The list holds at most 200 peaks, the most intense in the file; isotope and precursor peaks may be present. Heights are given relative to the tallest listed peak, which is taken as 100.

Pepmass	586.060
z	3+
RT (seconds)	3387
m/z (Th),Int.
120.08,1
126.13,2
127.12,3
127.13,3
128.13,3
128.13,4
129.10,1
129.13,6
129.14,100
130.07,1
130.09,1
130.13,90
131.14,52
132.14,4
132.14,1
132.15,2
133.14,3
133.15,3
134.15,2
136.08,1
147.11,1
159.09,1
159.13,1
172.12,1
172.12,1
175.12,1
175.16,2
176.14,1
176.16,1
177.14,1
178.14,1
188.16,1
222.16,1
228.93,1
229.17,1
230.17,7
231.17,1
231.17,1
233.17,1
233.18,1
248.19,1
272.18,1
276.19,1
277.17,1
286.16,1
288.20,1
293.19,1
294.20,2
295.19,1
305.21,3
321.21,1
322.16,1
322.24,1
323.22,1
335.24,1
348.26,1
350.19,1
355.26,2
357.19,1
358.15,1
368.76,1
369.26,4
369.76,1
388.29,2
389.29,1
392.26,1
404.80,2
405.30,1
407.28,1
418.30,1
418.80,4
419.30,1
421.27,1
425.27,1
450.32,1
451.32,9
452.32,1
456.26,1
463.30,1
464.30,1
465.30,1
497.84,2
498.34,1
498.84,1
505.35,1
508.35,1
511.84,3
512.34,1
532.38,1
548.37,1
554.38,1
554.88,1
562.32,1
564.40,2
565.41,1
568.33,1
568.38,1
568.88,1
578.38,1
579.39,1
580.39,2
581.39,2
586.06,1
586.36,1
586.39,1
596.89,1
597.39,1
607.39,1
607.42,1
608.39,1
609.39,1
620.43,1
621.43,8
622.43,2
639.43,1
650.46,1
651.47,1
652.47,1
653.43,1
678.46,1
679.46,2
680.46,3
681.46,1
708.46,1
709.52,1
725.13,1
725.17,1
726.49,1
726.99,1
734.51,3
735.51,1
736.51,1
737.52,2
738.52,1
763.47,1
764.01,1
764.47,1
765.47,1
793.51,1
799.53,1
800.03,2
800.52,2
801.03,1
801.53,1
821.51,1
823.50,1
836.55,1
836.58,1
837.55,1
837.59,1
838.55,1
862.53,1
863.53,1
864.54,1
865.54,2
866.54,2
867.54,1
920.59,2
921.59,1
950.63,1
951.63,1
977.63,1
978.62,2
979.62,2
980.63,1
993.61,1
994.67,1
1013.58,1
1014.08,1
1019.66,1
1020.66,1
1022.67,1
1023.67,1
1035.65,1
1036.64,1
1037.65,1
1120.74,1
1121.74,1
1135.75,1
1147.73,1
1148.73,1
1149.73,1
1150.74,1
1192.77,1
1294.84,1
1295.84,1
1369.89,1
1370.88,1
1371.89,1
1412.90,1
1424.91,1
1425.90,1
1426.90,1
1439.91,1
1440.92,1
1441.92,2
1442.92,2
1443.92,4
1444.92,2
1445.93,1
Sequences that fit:
* [TMTpro]-K[TMTpro]VWIGIK[TMTpro] (99%)
Modified residues: a TMTpro tag on the N-terminus, a TMTpro tag on K1 and a TMTpro tag on K7; Explained intensity: 75%; Bond coverage: 6 of 6; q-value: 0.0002; Source protein: Vesicle-fusing ATPase (Nsf, Q9QUL6); Protein's organism: Rattus norvegicus; Stretches of unproven order: none
Identified fragments: 451.32 -> y1+, 564.40 -> y2+, 621.43 -> y3+, 734.51 -> y4+, 920.59 -> y5+, 1019.66 -> y6+, 737.52 -> b1+, 369.26 -> b1++, 836.58 -> b2+, 418.80 -> b2++, 1022.67 -> b3+, 511.84 -> b3++, 1135.75 -> b4+, 568.38 -> b4++, 1192.77 -> b5+, 596.89 -> b5++, 653.43 -> b6++, 709.52 -> a1+, 994.67 -> a3+, 586.06 -> parent+++, 357.19 -> internal-WIG, 456.26 -> internal-VWIG, 159.09 -> immonium W, 305.21 -> tag ion, 126.13 -> tag reporter, 127.12 -> tag reporter, 127.13 -> tag reporter, 128.13 -> tag reporter, 128.13 -> tag reporter, 129.13 -> tag reporter, 129.14 -> tag reporter, 130.13 -> tag reporter, 131.14 -> tag reporter, 132.14 -> tag reporter, 132.14 -> tag reporter, 132.15 -> tag reporter, 133.14 -> tag reporter, 133.15 -> tag reporter, 134.15 -> tag reporter, 369.76 -> b1++ iso1, 419.30 -> b2++ iso1, 452.32 -> y1+ iso1, 512.34 -> b3++ iso1, 565.41 -> y2+ iso1, 568.88 -> b4++ iso1, 586.39 -> parent+++ iso1, 597.39 -> b5++ iso1, 622.43 -> y3+ iso1, 735.51 -> y4+ iso1, 736.51 -> y4+ iso2, 738.52 -> b1+ iso1, 837.59 -> b2+ iso1, 921.59 -> y5+ iso1, 1020.66 -> y6+ iso1, 1023.67 -> b3+ iso1

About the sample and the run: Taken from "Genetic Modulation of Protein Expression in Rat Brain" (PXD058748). Species of origin: Rattus norvegicus. Digestion enzyme: trypsin. Fragmentation was carried out by HCD, with Orbitrap Fusion as the instrument.